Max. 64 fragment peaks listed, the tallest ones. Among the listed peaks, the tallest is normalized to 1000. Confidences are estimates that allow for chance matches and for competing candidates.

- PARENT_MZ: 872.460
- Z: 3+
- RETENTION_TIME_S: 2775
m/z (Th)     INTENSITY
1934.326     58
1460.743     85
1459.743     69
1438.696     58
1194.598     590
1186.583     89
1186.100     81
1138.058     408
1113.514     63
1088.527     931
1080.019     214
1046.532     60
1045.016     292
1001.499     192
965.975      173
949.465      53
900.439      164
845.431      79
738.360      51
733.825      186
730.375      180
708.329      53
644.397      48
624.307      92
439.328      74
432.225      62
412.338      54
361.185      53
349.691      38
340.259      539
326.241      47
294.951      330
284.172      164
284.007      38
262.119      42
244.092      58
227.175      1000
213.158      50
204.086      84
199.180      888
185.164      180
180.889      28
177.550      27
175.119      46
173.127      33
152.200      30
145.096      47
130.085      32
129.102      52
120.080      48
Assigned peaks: {"y2 +HK": 284.17, "y5 +PNE": 624.31, "y6 +N": 738.36, "y12": 1460.74, "b2 +II": 227.18, "b3 +L": 340.26, "b4 +V": 439.33, "y1-H2O": 129.10, "y1-NH3": 130.09, "y15-H2O²⁺": 900.44, "y19-H2O²⁺": 1080.02, "y21-H2O²⁺": 1186.10, "y21-NH3²⁺": 1186.58, "a2": 199.18, "LV-CO internal": 185.16, "LV internal": 213.16, "NE internal": 244.09, "ILV internal": 326.24}
Sequence: IILVSSANEIDVRPC[Carbamidomethyl]PLNPNEHK, probability 90%
Mods: carbamidomethylation on C15
Intensity explained: 46%
Organism: Homo sapiens
Residues the ladder does not order: S5-D11, V12-L17, P19-E21, H22-K23

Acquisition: The sample originates from Homo sapiens. The peptides come from proteins digested with trypsin. Ion dissociation was performed by HCD.